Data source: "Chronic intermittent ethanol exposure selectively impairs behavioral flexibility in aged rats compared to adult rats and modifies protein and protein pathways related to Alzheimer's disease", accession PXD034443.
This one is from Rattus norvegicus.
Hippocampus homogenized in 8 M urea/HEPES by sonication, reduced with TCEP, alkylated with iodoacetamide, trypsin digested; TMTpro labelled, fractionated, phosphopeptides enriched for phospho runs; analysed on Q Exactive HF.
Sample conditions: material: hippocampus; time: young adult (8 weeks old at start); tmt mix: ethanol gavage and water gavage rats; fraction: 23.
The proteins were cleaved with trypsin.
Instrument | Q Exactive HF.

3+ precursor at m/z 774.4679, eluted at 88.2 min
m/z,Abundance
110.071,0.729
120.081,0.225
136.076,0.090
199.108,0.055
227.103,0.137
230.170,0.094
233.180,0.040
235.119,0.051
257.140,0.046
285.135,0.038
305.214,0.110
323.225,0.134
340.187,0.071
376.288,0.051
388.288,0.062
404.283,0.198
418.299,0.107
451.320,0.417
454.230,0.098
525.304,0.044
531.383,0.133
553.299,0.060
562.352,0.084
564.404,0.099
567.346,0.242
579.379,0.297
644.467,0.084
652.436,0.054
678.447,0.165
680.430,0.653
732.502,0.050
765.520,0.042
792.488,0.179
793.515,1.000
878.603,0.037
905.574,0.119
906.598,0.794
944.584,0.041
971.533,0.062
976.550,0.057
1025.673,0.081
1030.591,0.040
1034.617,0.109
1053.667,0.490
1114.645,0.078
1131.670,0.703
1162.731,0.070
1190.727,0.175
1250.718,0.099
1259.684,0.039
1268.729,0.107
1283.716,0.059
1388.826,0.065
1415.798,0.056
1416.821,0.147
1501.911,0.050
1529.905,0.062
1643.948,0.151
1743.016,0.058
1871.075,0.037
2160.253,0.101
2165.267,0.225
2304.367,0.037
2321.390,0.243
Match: (tmtpro)-VYIIIFHPELNVQK(tmtpro)
P(correct): 99%
PTMs: a TMTpro tag on the N-terminus and a TMTpro tag on K14 | Calculated monoisotopic mass: 2320.3804 Da | Precursor error: +0.6 ppm | Order not fixed by the main ion series: none
Peak annotations:
mz,ion
793.515,b4
906.598,b5
110.071,H immonium
1131.670,y7
680.430,b3
1053.667,b6
451.320,y1
579.379,y2
2321.390,prec
567.346,b2
120.081,F immonium
404.283,b1
792.488,y4
1190.727,b7
678.447,y3
1643.948,b11
1416.821,b9
227.103,int. PE
905.574,y5
305.214,cleaved tag
1034.617,y6
1268.729,y8
1250.718,y8-H2O
454.230,int. PELN
136.076,Y immonium
562.352,y2-NH3
1025.673,a6
1114.645,y7-NH3
340.187,int. PEL
1162.731,a7
1388.826,a9
1529.905,b10
553.299,int. PELNV
1743.016,b12
1415.798,y9
199.108,int. PE-CO
652.436,a3
235.119,int. HP
376.288,a1
1501.911,a10
257.140,int. FH-CO
765.520,a4
285.135,int. FH
878.603,a5
1871.075,b13